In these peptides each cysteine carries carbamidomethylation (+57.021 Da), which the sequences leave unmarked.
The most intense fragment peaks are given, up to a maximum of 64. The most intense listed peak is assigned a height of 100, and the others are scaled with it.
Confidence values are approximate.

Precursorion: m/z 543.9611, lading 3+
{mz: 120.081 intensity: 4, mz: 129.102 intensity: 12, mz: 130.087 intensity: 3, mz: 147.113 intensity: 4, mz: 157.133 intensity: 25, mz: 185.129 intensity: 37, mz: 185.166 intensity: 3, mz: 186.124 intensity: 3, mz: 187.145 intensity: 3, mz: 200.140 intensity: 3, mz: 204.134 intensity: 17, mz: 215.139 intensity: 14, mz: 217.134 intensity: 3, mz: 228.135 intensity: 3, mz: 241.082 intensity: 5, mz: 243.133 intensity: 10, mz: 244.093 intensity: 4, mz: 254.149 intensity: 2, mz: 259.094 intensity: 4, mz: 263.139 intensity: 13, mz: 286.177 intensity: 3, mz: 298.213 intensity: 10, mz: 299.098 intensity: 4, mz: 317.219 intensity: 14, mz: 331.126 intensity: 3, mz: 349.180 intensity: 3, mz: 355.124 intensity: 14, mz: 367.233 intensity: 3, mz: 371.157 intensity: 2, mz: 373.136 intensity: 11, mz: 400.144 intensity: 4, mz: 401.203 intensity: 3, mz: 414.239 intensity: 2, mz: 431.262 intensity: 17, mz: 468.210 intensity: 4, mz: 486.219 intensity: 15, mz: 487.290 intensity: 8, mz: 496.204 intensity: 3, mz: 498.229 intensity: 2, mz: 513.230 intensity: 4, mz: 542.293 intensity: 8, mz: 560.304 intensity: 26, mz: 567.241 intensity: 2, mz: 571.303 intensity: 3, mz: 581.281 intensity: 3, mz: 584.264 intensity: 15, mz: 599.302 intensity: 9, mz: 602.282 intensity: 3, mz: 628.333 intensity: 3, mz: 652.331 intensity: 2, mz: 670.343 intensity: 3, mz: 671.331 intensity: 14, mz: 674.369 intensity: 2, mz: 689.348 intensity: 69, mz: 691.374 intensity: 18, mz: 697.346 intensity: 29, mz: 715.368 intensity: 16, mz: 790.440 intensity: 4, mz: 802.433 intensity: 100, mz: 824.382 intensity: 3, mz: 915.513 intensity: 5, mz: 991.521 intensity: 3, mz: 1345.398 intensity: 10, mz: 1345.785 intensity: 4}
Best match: IALTDNSIIEENLGK
Reliability: 0.99
PTMs: none
Molecular formula: C70H120N18O26
Monoisotopic mass: 1628.8621 Da
Precursor error: -0.4 ppm
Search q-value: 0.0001
Observed mass: 1628.861 Da
Ions assigned: y1-H2O+ (129.10), y1-NH3+ (130.09), y1+ (147.11), a2+ (157.13), b2+ (185.13), y2-H2O+ (186.12), int(LT-CO) (187.15), int(NL-CO) (200.14), y2+ (204.13), int(LT) (215.14), int(NL) (228.14), int(EE-H2O) (241.08), int(IE) (243.13), int(EN) (244.09), int(EE) (259.09), int(ALT) (286.18), b3+ (298.21), y3+ (317.22), int(TDN) (331.13), int(EEN-H2O) (355.12), int(EEN) (373.14), int(ALTD) (401.20), y4-NH3+ (414.24), y4+ (431.26), int(IEEN) (486.22), y5-H2O+ (542.29), y5+ (560.30), b6+ (628.33), y6-H2O+ (671.33), y6+ (689.35), b7+ (715.37), y7+ (802.43), y8+ (915.51)

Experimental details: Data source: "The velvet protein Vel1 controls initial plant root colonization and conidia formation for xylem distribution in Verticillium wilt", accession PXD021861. This sample is of Verticillium dahliae JR2 origin. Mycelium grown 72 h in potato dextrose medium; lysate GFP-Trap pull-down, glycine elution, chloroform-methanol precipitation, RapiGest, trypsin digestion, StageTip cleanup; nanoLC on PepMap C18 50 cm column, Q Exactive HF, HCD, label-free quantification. Sample details: strain: JR2; material: mycelium; medium: potato dextrose medium; time: 72 h growth; extract: GFP-Trap affinity pull-down. The protease used was trypsin. The experiment used Q Exactive HF as its mass spectrometer. Peaks come from MaxQuant's processed lists, in which most multiply charged fragments are given as 1+.